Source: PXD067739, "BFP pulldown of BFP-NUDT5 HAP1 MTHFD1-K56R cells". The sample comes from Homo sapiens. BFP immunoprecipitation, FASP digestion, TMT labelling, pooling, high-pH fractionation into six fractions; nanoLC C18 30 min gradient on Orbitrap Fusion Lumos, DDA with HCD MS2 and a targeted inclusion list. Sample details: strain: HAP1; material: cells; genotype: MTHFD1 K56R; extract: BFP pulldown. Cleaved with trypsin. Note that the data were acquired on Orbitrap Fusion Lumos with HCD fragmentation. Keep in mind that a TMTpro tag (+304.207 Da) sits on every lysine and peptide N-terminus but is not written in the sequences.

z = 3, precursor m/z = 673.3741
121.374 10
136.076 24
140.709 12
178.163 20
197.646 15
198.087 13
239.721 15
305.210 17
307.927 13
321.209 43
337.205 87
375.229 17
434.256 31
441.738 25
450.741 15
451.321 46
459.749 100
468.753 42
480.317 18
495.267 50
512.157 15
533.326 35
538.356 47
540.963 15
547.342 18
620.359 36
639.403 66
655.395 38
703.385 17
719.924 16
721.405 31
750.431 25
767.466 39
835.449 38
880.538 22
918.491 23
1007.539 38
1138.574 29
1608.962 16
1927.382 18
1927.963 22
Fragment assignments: y1 (451.32), y2 (538.36), y3 (639.40), y4 (767.47), y5 (880.54), b1 (434.26), b2 (533.33), b3 (620.36), b4 (721.41), b5 (835.45), b7 (1007.54), b8 (1138.57), y4-NH3 (750.43), y4-H2O++ (375.23), b6-H2O (918.49)
Match: EVSTNTAMIQTSK [0.99]
PTMs: only the fixed ones | Molecular formula: C73[13C]14H150N18[15N]4O29S | Precursor mass error: -0.3 ppm | Bond coverage: 11 of 12 | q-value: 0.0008 | Protein match: Keratin, type I cytoskeletal 13 (KRT13, P13646) | Protein positions: 306-318 | Species: Homo sapiens | Observed mass: 2017.100 Da | Order taken from the database: T6-A7